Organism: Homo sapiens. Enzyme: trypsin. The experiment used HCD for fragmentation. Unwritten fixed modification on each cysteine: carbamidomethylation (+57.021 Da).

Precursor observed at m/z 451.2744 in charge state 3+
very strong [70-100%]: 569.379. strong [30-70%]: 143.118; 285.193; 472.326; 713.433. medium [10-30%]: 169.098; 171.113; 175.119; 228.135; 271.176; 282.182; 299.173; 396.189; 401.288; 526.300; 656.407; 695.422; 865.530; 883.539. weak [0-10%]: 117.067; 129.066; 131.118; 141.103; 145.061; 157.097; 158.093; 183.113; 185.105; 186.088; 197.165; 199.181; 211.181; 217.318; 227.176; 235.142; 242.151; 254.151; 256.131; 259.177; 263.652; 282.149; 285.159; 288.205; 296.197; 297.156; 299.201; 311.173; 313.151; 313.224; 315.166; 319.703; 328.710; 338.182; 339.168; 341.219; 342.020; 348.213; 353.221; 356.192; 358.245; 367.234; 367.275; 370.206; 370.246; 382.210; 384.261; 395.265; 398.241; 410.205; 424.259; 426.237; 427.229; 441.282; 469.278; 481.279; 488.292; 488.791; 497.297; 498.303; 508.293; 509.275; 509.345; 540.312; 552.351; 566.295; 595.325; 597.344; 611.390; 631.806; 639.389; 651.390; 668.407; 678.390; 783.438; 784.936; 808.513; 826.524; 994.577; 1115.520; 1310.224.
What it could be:
1. VAGLQGLGSPALIR, 0.99
Theoretical neutral mass: 1350.7983 Da; From protein: Protein DDI1 homolog 1 (DDI1, Q8WTU0); Precursor neutral mass: 1350.801 Da; Order not shown by the fragments: V1-A2
Fragment assignments: 117.067 internal GS-CO; 129.066 internal AG; 141.103 internal PA-CO; 143.118 a2; 145.061 internal GS; 158.093 y1-NH3; 169.098 internal PA; 171.113 b2; 175.119 y1; 186.088 internal QG; 199.181 internal LI-CO; 227.176 internal LI; 228.135 b3; 242.151 internal LQ; 256.131 internal SPA; 271.176 y2-NH3; 282.182 internal PAL; 285.193 y5++; 288.205 y2; 299.173 internal GLQ; 313.151 internal GSPA; 313.224 a4; 315.166 internal GLGS; 319.703 y6-H2O++; 328.710 y6++; 341.219 b4; 348.213 y7-H2O++; 356.192 internal GLQG; 384.261 y3-NH3; 395.265 internal PALI; 401.288 y3; 441.282 a5; 469.278 b5; 472.326 y4; 497.297 y10-H2O++; 498.303 a6; 508.293 b6-H2O; 509.275 b6-NH3; 526.300 b6; 552.351 y5-NH3; 569.379 y5; 611.390 a7; 639.389 b7; 656.407 y6; 678.390 b8-H2O; 695.422 y7-H2O; 713.433 y7; 783.438 b9; 808.513 y8-H2O; 826.524 y8; 865.530 y9-H2O; 883.539 y9; 994.577 y10-NH3